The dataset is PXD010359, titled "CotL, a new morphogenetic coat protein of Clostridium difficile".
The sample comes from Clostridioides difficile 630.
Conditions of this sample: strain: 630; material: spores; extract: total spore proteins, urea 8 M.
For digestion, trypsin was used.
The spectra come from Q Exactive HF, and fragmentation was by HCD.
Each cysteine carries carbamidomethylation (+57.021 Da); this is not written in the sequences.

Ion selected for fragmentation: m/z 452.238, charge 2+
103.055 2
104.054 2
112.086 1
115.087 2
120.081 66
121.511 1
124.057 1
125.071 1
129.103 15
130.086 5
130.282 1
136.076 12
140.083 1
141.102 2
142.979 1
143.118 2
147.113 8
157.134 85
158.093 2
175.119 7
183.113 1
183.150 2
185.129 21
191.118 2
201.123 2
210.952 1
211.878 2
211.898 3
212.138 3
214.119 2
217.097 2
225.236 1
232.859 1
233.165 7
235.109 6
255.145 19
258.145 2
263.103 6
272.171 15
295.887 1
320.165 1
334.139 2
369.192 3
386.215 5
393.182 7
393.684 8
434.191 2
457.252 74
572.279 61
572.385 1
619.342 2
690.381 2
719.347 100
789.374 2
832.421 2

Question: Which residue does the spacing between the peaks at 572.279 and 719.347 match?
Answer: The gap comes to 147.068. The residue that fits is phenylalanine (F), residue mass 147.068.

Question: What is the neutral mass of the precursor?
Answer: Computed: 902.461 Da. Method: (m/z − 1.00728) × 2.

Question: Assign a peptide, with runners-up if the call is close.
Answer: {"ALFDANPR": "99%"}

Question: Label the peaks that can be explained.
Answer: 175.119 y1 +R, 272.171 y2 +P, 386.215 y3 +N, 457.252 y4 +A, 572.279 y5 +D, 719.347 y6 +F, 185.129 b2 +AL, 158.093 y1-NH3, 255.145 y2-NH3, 369.192 y3-NH3, 157.134 a2, 235.109 FD-CO internal, 263.103 FD internal, 334.139 FDA internal, 112.086 imm(R-NH3), 120.081 imm(F)

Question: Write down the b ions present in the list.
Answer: b2.